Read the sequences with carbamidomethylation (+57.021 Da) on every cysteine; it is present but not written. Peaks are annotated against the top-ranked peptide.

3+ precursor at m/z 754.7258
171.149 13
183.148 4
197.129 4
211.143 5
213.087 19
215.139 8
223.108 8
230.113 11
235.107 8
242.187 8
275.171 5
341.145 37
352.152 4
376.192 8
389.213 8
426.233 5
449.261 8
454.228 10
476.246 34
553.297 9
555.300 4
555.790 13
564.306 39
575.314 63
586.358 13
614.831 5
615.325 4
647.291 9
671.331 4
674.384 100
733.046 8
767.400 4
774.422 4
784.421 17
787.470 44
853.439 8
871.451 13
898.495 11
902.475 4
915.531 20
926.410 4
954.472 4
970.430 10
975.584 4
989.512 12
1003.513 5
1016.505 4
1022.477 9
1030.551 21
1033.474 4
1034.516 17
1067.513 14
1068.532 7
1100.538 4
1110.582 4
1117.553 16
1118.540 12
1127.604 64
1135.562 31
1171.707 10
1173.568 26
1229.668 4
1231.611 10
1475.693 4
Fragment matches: 275.17 is y_3, 389.21 is y_4, 476.25 is y_5, 575.31 is y_6, 674.38 is y_7, 787.47 is y_8, 915.53 is y_9, 1030.55 is y_10, 1127.60 is y_11, 564.31 is y_11++, 242.19 is b_2, 671.33 is b_6, 784.42 is b_7, 1135.56 is b_10, 1475.69 is b_13, 230.11 is y_5-NH3++, 898.50 is y_9-NH3, 449.26 is y_9-H2O++, 1110.58 is y_11-NH3, 555.30 is y_11-H2O++, 555.79 is y_11-NH3++, 767.40 is b_7-NH3, 1117.55 is b_10-H2O, 1118.54 is b_10-NH3, 197.13 is int. IT-H2O, 213.09 is int. PD, 215.14 is int. IT, 341.15 is int. PDQ, 352.15 is int. TYS, 454.23 is int. PDQI, 553.30 is int. PDQIV
Candidates, best first:
- LKEENGITYSPDQIVVSNGAK 99%
Chemical formula: C98H160N26O35 | Precursor error: +0.7 ppm | Explained intensity: 70% | Stretches of unproven order: L1-K2, E3-G6, T8-S10, G19-K21

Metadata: Digested with trypsin. Which instrument? Q Exactive HF.